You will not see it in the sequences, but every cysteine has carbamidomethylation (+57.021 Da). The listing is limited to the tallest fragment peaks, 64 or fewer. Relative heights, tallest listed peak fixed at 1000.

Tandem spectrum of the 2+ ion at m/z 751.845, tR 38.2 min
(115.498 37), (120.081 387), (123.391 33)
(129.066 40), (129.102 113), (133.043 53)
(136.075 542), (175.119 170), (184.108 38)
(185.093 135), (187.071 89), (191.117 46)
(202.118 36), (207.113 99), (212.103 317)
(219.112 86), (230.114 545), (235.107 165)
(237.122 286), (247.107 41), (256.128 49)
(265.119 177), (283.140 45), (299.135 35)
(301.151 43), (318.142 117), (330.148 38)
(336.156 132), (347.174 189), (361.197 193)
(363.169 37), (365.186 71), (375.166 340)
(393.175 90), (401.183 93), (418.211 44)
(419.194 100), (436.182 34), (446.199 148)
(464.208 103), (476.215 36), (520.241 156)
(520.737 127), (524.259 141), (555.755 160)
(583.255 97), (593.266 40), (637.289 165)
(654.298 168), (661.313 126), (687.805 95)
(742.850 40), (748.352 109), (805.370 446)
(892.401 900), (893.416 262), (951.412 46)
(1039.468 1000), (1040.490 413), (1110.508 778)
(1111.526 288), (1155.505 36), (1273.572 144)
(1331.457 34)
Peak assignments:
175.12 y1
361.20 y2
524.26 y3
661.31 y4
748.35 y5
805.37 y6
892.40 y7
1039.47 y8
520.24 y8^2
1110.51 y9
555.76 y9^2
1273.57 y10
637.29 y10^2
687.81 y11^2
129.07 b2
230.11 b3
393.18 b4
464.21 b5
212.10 b3-H2O
375.17 b4-H2O
446.20 b5-H2O
593.27 b6-H2O
202.12 a3
191.12 int. AF-CO
207.11 int. YA-CO
219.11 int. AF
235.11 int. YA
237.12 int. TY-CO
247.11 int. TY-H2O
265.12 int. TY
318.14 int. ATY-H2O
336.16 int. ATY
120.08 Imm-F
136.08 Imm-Y
Top candidate: GATYAFSGSHYWR (prob. 99%)
Calculated mass: 1501.6739 Da
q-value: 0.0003
Organism: Rattus norvegicus
Precursor neutral mass: 1501.675 Da

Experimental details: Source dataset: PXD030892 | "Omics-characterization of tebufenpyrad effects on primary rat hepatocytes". The material is from Rattus norvegicus. Sample details: treatment: vehicle (DMSO); dose: 0 µM (1% DMSO); time: 24 h. The peptides come from proteins digested with trypsin. Data were collected on Q Exactive.